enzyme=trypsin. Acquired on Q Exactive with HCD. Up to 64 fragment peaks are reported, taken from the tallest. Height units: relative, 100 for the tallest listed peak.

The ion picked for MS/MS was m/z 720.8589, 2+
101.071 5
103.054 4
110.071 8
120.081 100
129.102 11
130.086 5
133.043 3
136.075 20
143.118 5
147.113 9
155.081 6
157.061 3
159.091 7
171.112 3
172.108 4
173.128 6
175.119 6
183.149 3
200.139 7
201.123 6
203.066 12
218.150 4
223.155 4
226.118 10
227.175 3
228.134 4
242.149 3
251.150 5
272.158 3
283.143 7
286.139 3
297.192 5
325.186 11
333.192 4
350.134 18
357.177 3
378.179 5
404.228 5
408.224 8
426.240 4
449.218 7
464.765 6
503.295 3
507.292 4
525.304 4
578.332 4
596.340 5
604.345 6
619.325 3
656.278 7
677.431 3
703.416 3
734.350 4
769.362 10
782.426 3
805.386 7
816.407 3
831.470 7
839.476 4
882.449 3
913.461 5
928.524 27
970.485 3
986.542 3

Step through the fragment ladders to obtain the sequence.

At charge 2+, a precursor m/z of 720.8589 gives a neutral mass of 1439.703 Da.

Series: y; read from: C-terminus; start: water plus a proton (19.018):
y1 147.113: +128.095 = K
y2 333.192: +186.079 = W
y3 404.228: +71.036 = A
y4 503.295: +99.067 = V
y5 604.345: +101.050 = T
y6 703.416: +99.071 = V
y? 831.470: +128.054 = a gap consistent with Q, or A + G
y? 928.524: +97.054 = P
Final y -> MH+: 512.19 = a stretch of undetermined residues

b series, N-terminal residue first, counted from a proton (1.007):
b2 203.066: +202.059 = a gap consistent with A + M, or D + S
b3 350.134: +147.068 = F

The complement of y 928.524 lies 163.06 from b 350.134: Y

Result: {202.059}FYP{128.054}VTVAWK, incomplete where a mass is shown.

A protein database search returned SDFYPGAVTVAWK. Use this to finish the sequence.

- SD: calculated 202.059, observed 202.059
- GA: calculated 128.059, observed 128.054
Total: 1439.709 Da calculated, 1439.703 Da from the precursor.

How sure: secure
Annotation:
- Imm-F, 120.081
- y9, 928.524
- Imm-Y, 136.075
- b3, 350.134
- b2, 203.066
- internal PGAV, 325.186
- y1-H2O, 129.102
- internal PGA, 226.118
- y1, 147.113
- y8, 831.470
- Imm-W, 159.091
- y9(2+), 464.765
- y5, 604.345
- internal VT-CO, 173.128
- internal PG, 155.081
- internal VT, 201.123
- y3, 404.228
- y1-NH3, 130.086
- internal AV-CO, 143.118
- y2, 333.192
- internal GAV, 228.134
- internal PGAVTV, 525.304
- y4, 503.295
- internal AV, 171.112
- internal AVT, 272.158
- y6, 703.416